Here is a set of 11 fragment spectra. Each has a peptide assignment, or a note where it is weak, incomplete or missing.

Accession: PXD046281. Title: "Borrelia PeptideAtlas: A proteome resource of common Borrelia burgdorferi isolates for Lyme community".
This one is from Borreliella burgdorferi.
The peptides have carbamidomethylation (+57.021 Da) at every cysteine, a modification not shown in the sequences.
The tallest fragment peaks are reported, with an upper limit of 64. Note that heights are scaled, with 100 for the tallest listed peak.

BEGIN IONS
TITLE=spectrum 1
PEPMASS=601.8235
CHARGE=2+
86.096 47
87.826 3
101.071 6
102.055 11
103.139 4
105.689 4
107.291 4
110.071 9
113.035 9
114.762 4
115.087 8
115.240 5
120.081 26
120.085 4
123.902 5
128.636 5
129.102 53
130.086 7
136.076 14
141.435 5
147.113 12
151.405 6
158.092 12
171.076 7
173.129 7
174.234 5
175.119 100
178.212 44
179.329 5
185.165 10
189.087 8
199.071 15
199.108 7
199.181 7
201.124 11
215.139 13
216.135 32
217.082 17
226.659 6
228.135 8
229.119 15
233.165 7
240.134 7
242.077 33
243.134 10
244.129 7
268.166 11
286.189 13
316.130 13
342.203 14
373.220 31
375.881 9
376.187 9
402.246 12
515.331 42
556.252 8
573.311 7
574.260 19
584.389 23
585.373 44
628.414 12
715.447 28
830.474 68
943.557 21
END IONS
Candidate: [+42.0106]-SELDSILNLR at M+1, very high, 99%
PTMs: acetylation on the N-terminus; Order not shown by the fragments: S1-E2, N8-L9
Fragment annotation: 175.119 -> y1; 402.246 -> y3; 515.331 -> y4; 628.414 -> y5; 715.447 -> y6; 830.474 -> y7; 943.557 -> y8; 158.092 -> y1-NH3; 102.055 -> a1; 86.096 -> imm(L/I)

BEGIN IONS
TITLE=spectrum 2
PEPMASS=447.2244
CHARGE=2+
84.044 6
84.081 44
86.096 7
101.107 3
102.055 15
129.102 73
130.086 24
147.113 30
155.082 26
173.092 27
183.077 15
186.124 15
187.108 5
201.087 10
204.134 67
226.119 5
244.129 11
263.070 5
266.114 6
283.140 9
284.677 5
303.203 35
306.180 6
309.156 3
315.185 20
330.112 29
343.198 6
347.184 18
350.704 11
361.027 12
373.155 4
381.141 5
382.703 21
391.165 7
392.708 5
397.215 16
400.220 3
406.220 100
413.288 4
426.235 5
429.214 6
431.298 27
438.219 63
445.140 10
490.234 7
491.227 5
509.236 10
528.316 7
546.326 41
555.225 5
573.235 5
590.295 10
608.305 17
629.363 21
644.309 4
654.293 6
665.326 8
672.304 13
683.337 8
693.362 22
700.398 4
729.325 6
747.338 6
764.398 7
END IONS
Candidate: EAM[+15.9949]DKVGK, very high, 99%
PTMs: oxidation on M3; Order not shown by the fragments: none
Fragment annotation: 147.113 -> y1; 204.134 -> y2; 303.203 -> y3; 431.298 -> y4; 546.326 -> y5; 693.362 -> y6; 347.184 -> y6²⁺; 764.398 -> y7; 382.703 -> y7²⁺; 201.087 -> b2; 747.338 -> b7; 129.102 -> y1-H2O; 130.086 -> y1-NH3; 186.124 -> y2-H2O; 187.108 -> y2-NH3; 413.288 -> y4-H2O; 528.316 -> y5-H2O; 629.363 -> y6-CH4SO; 315.185 -> y6-CH4SO²⁺; 700.398 -> y7-CH4SO; 350.704 -> y7-CH4SO²⁺; 183.077 -> b2-H2O; 330.112 -> b3-H2O; 445.140 -> b4-H2O; 573.235 -> b5-H2O; 672.304 -> b6-H2O; 683.337 -> b7-CH4SO; 729.325 -> b7-H2O; 102.055 -> a1; 173.092 -> a2; 438.219 -> precursor-H2O²⁺; 244.129 -> int DK; 263.070 -> int M[+15.9949]D; 343.198 -> int DKV; 391.165 -> int M[+15.9949]DK; 400.220 -> int DKVG; 490.234 -> int M[+15.9949]DKV; 84.044 -> imm(E-H2O); 84.081 -> imm(K-NH3); 101.107 -> imm(K)

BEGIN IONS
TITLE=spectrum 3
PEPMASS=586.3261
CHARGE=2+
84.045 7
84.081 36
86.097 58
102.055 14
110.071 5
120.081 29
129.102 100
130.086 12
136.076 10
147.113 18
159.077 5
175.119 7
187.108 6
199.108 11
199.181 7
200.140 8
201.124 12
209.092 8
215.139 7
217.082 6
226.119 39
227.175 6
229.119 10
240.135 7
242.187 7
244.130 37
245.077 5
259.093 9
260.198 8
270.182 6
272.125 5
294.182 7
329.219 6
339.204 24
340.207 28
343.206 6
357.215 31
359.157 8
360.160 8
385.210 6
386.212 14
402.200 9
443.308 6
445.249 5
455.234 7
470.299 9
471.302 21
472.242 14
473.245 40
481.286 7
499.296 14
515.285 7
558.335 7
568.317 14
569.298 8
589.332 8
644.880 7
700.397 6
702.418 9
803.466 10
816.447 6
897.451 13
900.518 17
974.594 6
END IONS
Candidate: no confident match

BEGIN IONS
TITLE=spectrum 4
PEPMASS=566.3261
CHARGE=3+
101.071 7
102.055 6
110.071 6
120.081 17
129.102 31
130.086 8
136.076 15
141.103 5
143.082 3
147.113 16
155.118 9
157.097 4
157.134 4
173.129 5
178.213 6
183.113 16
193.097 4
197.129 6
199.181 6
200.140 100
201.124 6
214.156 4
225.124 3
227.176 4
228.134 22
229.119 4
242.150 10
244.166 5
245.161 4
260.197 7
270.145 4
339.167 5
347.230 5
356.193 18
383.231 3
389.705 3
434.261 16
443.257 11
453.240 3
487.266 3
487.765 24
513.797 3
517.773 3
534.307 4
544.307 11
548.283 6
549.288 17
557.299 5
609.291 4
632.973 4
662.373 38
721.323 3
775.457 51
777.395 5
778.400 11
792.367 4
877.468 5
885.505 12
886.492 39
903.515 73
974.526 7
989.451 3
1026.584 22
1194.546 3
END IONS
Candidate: unidentified

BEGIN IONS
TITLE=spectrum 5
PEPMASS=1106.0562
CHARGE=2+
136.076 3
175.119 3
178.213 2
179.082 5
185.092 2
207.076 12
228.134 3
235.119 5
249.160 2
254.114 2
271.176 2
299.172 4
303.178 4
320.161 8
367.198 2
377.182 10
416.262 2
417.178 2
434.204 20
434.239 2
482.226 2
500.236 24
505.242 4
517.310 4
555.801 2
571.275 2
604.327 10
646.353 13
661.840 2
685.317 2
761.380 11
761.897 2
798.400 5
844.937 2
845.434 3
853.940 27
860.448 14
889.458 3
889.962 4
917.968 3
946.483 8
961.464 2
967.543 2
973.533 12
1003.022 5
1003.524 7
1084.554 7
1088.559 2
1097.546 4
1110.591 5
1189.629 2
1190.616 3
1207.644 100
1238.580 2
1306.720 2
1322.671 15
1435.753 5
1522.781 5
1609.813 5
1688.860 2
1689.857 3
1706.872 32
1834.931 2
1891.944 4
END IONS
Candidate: [+42.0106]-YIGGAPSSLDPHLVDETIGAR at M+1, very high, 99%
PTMs: acetylation on the N-terminus; Order not shown by the fragments: G19-A20
Fragment annotation: 175.119 -> y1; 303.178 -> y3; 416.262 -> y4; 517.310 -> y5; 646.353 -> y6; 761.380 -> y7; 860.448 -> y8; 973.533 -> y9; 1110.591 -> y10; 555.801 -> y10²⁺; 1207.644 -> y11; 604.327 -> y11²⁺; 1322.671 -> y12; 661.840 -> y12²⁺; 1435.753 -> y13; 1522.781 -> y14; 761.897 -> y14²⁺; 1609.813 -> y15; 1706.872 -> y16; 853.940 -> y16²⁺; 889.458 -> y17²⁺; 1834.931 -> y18; 917.968 -> y18²⁺; 1891.944 -> y19; 946.483 -> y19²⁺; 1003.022 -> y20²⁺; 1189.629 -> y11-H2O; 1190.616 -> y11-NH3; 1688.860 -> y16-H2O; 1689.857 -> y16-NH3; 844.937 -> y16-H2O²⁺; 845.434 -> y16-NH3²⁺; 185.092 -> int PS; 228.134 -> int IGG; 235.119 -> int PH; 299.172 -> int IGGA; 500.236 -> int PSSLD; 136.076 -> imm(Y); 889.962 -> y17²⁺ 13C; 1003.524 -> y20²⁺ 13C

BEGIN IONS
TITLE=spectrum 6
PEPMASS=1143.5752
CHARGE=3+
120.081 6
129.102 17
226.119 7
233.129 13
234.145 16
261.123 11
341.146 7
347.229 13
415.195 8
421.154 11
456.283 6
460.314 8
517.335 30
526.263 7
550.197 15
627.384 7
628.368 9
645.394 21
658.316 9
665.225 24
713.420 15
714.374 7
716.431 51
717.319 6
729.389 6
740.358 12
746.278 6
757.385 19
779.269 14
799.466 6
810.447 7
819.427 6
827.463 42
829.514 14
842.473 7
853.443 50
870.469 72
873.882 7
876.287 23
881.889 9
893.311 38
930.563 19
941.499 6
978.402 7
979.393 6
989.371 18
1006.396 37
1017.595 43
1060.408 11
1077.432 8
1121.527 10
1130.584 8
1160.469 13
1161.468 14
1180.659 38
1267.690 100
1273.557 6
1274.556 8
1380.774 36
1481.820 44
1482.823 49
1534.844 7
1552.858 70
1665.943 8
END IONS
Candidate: [+42.0106]-N[+0.9840]KEKDVIPYCEDNNIATISYSTIAQGLLSK at M+1, very high, 98%
PTMs: acetylation on the N-terminus and deamidation on N1; Order not shown by the fragments: N1-Y9, C10-N14, S29-K30
Fragment annotation: 234.145 -> y2; 347.229 -> y3; 460.314 -> y4; 517.335 -> y5; 645.394 -> y6; 716.431 -> y7; 829.514 -> y8; 930.563 -> y9; 1017.595 -> y10; 1180.659 -> y11; 1267.690 -> y12; 1380.774 -> y13; 1481.820 -> y14; 1552.858 -> y15; 1665.943 -> y16; 1130.584 -> b9; 881.889 -> b14²⁺; 129.102 -> y1-H2O; 627.384 -> y6-H2O; 628.368 -> y6-NH3; 1534.844 -> y15-H2O; 233.129 -> int PY-CO; 261.123 -> int PY; 421.154 -> int PYC; 456.283 -> int KDVI; 550.197 -> int PYCE; 665.225 -> int PYCED; 779.269 -> int PYCEDN; 1482.823 -> y14 13C

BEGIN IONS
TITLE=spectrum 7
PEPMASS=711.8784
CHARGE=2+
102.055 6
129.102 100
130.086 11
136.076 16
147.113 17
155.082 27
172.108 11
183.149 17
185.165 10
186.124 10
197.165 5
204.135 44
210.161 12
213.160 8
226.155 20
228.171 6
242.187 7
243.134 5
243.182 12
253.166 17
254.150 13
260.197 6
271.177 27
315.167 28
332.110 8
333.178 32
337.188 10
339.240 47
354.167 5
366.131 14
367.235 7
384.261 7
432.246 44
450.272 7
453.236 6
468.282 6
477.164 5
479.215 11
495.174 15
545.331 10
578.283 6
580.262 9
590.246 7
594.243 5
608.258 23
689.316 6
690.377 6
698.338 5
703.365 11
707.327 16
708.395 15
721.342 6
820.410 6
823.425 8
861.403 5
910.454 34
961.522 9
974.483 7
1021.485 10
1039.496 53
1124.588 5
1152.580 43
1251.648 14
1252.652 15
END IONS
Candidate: no reliable match

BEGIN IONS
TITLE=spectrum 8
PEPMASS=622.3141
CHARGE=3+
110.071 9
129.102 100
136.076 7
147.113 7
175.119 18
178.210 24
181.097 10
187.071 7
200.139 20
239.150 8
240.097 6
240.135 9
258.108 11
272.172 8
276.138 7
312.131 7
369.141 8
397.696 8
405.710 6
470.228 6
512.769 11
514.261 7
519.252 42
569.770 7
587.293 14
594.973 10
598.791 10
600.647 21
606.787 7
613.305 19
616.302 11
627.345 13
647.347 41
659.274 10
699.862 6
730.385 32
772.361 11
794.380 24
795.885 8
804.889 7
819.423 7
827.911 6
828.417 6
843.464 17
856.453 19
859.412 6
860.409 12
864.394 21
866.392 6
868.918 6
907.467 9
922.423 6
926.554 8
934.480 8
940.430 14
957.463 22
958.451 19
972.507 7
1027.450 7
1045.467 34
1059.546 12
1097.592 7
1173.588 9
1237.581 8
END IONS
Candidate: KQEQINSEIM[+15.9949]KSQER at M+1, very high, 99%
PTMs: oxidation on M10; Order not shown by the fragments: K1-Q4, N6-S7, S12-E14
Fragment annotation: 175.119 -> y1; 519.252 -> y4; 647.347 -> y5; 794.380 -> y6; 397.696 -> y6²⁺; 907.467 -> y7; 1237.581 -> y10; 514.261 -> b4; 627.345 -> b5; 828.417 -> b7; 957.463 -> b8; 730.385 -> y6-CH4SO; 843.464 -> y7-CH4SO; 972.507 -> y8-CH4SO; 1059.546 -> y9-CH4SO; 1173.588 -> y10-CH4SO; 859.412 -> y14-H2O²⁺; 239.150 -> b2-H2O; 240.135 -> b2-NH3; 405.710 -> b7-H2O²⁺; 940.430 -> b8-NH3; 470.228 -> b8-H2O²⁺; 600.647 -> precursor-CH4SO³⁺; 616.302 -> precursor-NH3³⁺; 958.451 -> b8 13C

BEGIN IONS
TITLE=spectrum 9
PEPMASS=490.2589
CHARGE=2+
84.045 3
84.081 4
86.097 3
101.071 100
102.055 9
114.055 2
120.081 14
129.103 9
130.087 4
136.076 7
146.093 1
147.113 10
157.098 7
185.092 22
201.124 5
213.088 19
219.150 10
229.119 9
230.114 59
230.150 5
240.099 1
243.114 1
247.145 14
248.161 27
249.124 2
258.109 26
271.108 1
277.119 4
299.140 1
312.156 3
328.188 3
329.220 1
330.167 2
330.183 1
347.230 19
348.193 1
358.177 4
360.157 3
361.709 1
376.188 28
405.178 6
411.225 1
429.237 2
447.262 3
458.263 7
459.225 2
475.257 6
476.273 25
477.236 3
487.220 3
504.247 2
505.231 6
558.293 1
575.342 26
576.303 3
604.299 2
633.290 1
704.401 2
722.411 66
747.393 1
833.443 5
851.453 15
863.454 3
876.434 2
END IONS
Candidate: unknown

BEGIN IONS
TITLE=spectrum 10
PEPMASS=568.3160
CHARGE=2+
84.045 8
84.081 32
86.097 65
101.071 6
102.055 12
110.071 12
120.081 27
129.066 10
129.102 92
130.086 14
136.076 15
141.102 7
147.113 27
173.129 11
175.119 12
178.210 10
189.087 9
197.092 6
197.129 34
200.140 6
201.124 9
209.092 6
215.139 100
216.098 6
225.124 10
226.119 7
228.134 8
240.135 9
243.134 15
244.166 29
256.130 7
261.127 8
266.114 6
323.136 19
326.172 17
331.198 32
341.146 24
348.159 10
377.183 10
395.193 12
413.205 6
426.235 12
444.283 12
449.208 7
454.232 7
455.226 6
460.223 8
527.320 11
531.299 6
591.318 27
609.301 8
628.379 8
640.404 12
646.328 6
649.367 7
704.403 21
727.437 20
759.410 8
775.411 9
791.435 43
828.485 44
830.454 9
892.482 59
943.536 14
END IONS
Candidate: EITSLM[+15.9949]ISPK at M+1, high, 90%
PTMs: oxidation on M6; Order not shown by the fragments: E1-I2
Fragment annotation: 147.113 -> y1; 244.166 -> y2; 331.198 -> y3; 444.283 -> y4; 591.318 -> y5; 704.403 -> y6; 791.435 -> y7; 892.482 -> y8; 243.134 -> b2; 129.102 -> y1-H2O; 130.086 -> y1-NH3; 527.320 -> y5-CH4SO; 640.404 -> y6-CH4SO; 727.437 -> y7-CH4SO; 828.485 -> y8-CH4SO; 225.124 -> b2-H2O; 326.172 -> b3-H2O; 413.205 -> b4-H2O; 102.055 -> a1; 215.139 -> a2; 173.129 -> int SL-CO; 189.087 -> int TS; 201.124 -> int SL; 261.127 -> int LM[+15.9949]; 348.159 -> int SLM[+15.9949]; 449.208 -> int TSLM[+15.9949]; 84.045 -> imm(E-H2O); 84.081 -> imm(K-NH3); 86.097 -> imm(L/I)

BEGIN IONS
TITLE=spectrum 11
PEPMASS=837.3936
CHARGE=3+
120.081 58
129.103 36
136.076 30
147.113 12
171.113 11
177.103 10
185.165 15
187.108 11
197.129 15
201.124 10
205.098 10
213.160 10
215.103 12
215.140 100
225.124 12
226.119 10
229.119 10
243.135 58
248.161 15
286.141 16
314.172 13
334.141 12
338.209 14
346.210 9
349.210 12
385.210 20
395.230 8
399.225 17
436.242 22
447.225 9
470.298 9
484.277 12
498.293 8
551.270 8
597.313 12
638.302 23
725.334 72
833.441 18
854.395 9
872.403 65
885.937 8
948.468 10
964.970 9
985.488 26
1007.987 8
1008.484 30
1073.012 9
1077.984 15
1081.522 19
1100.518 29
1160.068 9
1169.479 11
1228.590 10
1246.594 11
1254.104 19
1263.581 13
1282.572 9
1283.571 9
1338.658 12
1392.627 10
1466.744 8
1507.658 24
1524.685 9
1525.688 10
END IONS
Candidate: ELLGFEANKDEYDLFSSDSTTK at M+1, high, 90%
PTMs: none; Order not shown by the fragments: E1-L2, L3-K9
Fragment annotation: 147.113 -> y1; 248.161 -> y2; 349.210 -> y3; 436.242 -> y4; 551.270 -> y5; 638.302 -> y6; 725.334 -> y7; 872.403 -> y8; 985.488 -> y9; 1100.518 -> y10; 1263.581 -> y11; 1392.627 -> y12; 1507.658 -> y13; 243.135 -> b2; 1246.594 -> b11; 1524.685 -> b13; 129.103 -> y1-H2O; 854.395 -> y8-H2O; 225.124 -> b2-H2O; 338.209 -> b3-H2O; 395.230 -> b4-H2O; 1228.590 -> b11-H2O; 215.140 -> a2; 171.113 -> int LG; 177.103 -> int GF-CO; 201.124 -> int DL-CO; 205.098 -> int GF; 229.119 -> int DL; 334.141 -> int GFE; 447.225 -> int LGFE; 120.081 -> imm(F); 136.076 -> imm(Y); 1525.688 -> b13 13C